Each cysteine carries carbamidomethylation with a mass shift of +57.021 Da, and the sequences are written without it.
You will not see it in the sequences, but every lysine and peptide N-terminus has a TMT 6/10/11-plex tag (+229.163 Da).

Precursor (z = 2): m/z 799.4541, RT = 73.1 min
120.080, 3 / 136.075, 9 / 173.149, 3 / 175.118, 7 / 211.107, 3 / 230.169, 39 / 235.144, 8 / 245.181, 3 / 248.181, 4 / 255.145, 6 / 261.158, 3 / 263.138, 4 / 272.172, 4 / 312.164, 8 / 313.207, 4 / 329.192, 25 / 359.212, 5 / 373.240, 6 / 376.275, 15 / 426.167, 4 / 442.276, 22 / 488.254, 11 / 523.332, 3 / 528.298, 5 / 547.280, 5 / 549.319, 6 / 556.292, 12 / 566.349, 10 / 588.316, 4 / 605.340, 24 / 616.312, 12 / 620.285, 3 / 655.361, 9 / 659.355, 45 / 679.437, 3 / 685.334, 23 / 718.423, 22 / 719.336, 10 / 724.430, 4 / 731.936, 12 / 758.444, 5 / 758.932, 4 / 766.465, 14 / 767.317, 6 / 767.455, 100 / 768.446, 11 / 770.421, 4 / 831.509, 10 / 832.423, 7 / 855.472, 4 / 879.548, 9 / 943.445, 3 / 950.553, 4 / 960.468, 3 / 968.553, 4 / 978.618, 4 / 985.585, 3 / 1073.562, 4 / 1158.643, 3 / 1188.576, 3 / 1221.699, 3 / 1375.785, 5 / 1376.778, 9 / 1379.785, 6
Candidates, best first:
1. M(ox)NEVISLW(kyn)K, probability 0.40
2. another sequence or form, probability 0.60
Measured neutral mass: 1596.894 Da
Labelled peaks:
* 230.17 = whole tag
* 376.28 = y(1)
* 549.32 = y(2)-NH3
* 556.29 = b(3)-CH4SO
* 566.35 = y(2)
* 620.29 = b(3)
* 655.36 = b(4)-CH4SO
* 679.44 = y(3)
* 766.47 = y(4)
* 767.46 = parent-CH4SO 2+
* 768.45 = b(5)-CH4SO
* 855.47 = b(6)-CH4SO
* 879.55 = y(5)
* 968.55 = b(7)-CH4SO
* 978.62 = y(6)
* 1221.70 = y(8)

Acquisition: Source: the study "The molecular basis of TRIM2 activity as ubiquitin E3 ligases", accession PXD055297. Species in the dataset: Homo sapiens and Mus musculus. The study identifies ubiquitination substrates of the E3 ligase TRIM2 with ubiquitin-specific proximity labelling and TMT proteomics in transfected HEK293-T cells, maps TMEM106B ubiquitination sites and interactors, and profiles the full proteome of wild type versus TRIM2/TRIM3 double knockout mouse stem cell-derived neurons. Recorded for this sample: method: TMT isobaric labelling, high pH reversed-phase fractionation, nanoLC-MS/MS DDA; fraction: fraction 7. Enzyme: trypsin. Spectra were acquired by HCD fragmentation.